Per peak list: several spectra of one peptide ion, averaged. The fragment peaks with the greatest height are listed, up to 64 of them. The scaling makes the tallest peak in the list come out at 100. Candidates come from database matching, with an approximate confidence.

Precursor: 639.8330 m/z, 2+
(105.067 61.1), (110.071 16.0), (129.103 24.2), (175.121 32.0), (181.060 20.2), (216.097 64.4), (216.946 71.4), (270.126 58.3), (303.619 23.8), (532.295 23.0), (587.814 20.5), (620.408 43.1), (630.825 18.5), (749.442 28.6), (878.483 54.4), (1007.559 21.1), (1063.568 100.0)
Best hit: SQGQEEAEK[+4.0251]LR - 99%
Mods: a SILAC label on K9
Chemical formula: C51H83[2H]4N17O21
Theoretical neutral mass: 1277.6513 Da
Intensity explained: 56%
Source protein: Modulator of FtsH protease HflC (hflC, P0ABC3)
Protein's organism: Escherichia coli
Order taken from the database: S1-Q2, G3-Q4, A7-L10
Fragment annotation:
175.12	y1
216.10	b2
532.30	y9^2
587.81	y10-NH3^2
620.41	y5
630.83	p-H2O^2
749.44	y6
878.48	y7
1063.57	y9

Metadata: Biological source: Escherichia coli. Frag. method: HCD.